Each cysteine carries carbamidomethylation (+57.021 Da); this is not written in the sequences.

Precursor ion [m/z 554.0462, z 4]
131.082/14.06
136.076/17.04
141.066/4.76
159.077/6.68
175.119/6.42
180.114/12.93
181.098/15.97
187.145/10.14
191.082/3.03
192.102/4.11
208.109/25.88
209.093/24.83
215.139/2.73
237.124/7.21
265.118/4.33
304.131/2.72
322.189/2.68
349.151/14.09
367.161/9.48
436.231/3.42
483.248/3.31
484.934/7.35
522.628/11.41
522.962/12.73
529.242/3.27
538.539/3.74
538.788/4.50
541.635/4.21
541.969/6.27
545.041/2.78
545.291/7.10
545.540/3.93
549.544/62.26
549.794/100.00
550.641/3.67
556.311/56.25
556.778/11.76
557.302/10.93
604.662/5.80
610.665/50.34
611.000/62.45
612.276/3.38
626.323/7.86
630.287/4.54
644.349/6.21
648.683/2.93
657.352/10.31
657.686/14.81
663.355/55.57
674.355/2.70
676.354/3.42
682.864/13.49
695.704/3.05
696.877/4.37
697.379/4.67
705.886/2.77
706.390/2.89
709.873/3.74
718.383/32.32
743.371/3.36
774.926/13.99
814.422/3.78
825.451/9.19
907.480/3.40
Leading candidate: QPGTYTLALRFGSQTRNFR [confident]
Calculated monoisotopic mass: 2212.1501 Da
Intensity explained: 79%
Bonds covered: 11 of 18
Protein match: N-chimaerin (CHN1, P15882)
Organism: Homo sapiens
Precursor neutral mass: 2212.156 Da
Stretches of unproven order: A8-F11, G12-R16
Identified fragments: {"131.082": "GT-CO internal", "136.076": "Y immonium", "141.066": "GT-H2O internal", "159.077": "GT internal", "175.119": "y(1)", "187.145": "TL-CO internal", "208.109": "b(2)-H2O", "209.093": "b(2)-NH3", "215.139": "TL internal", "237.124": "TY-CO internal", "265.118": "TY internal", "322.189": "y(2)", "367.161": "b(4)-NH3", "436.231": "y(3)", "483.248": "y(8)(2+)", "484.934": "y(12)(3+)", "522.628": "y(13)(3+)", "522.962": "y(13)(3+) iso1", "529.242": "b(5)-H2O", "549.544": "prec-H2O(4+)", "549.794": "prec-NH3(4+)", "556.311": "y(14)(3+)", "610.665": "y(15)(3+)", "611.000": "y(15)(3+) iso1", "626.323": "y(10)-NH3(2+)", "630.287": "b(6)-H2O", "644.349": "y(16)(3+)", "663.355": "y(17)(3+)", "676.354": "y(5)-NH3", "682.864": "y(11)-NH3(2+)", "695.704": "y(18)(3+)", "718.383": "y(12)-NH3(2+)", "743.371": "b(7)-H2O", "774.926": "y(13)-NH3(2+)", "825.451": "y(14)-NH3(2+)"}

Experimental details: Source organism: Homo sapiens. Proteins were subjected to digestion with trypsin. Fragmentation was carried out by HCD.